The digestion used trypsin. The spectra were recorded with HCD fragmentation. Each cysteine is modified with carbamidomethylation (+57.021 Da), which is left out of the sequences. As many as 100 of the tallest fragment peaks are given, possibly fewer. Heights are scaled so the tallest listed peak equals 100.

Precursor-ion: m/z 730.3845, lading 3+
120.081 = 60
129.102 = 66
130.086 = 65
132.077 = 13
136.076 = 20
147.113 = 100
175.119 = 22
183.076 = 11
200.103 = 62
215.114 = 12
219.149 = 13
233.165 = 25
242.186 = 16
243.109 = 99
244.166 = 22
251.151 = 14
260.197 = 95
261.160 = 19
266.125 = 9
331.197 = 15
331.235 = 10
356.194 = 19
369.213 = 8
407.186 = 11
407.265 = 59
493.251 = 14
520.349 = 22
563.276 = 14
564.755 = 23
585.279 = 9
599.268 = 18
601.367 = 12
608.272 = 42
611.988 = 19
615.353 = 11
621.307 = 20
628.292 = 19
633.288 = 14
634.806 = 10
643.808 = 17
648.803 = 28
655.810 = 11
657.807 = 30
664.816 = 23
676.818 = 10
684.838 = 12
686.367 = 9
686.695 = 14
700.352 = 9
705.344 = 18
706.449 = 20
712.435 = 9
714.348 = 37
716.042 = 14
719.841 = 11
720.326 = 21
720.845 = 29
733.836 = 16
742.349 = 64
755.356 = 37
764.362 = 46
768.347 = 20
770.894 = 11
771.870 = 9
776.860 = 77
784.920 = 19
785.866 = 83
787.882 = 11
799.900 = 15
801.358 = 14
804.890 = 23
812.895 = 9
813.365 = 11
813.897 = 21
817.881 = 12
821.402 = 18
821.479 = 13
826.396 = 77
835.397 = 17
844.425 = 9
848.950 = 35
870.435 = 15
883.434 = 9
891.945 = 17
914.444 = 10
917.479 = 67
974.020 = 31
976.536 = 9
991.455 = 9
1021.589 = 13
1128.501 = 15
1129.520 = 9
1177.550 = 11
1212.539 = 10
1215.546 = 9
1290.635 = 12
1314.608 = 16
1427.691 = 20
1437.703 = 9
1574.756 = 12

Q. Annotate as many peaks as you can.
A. 147.113 is y1 +K | 260.197 is y2 +L | 407.265 is y3 +F | 520.349 is y4 +L | 706.449 is y6 +SV | 821.479 is y7 +D | 1021.589 is y9 +SL | 784.920 is y13 2+ | 848.950 is y14 2+ +Q | 917.479 is y15 2+ +H | 611.988 is y15 3+ | 974.020 is y16 2+ +I | 243.109 is b2 +(+43.01)-AQ | 356.194 is b3 +I | 493.251 is b4 +H | 621.307 is b5 +Q | 628.292 is b10 2+ | 684.838 is b11 2+ +L | 742.349 is b12 2+ +D | 785.866 is b13 2+ +S | 835.397 is b14 2+ +V | 891.945 is b15 2+ +L | 129.102 is y1-H2O | 130.086 is y1-NH3 | 242.186 is y2-H2O | 733.836 is b12-NH3 2+ | 776.860 is b13-H2O 2+ | 826.396 is b14-H2O 2+ | 883.434 is b15-NH3 2+ | 215.114 is a2 | 233.165 is int. LF-CO | 251.151 is int. IH | 261.160 is int. LF | 266.125 is int. HQ | 120.081 is imm F

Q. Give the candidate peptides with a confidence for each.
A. (+43.01)-AQIHQFREDSLDSVLFLK (high)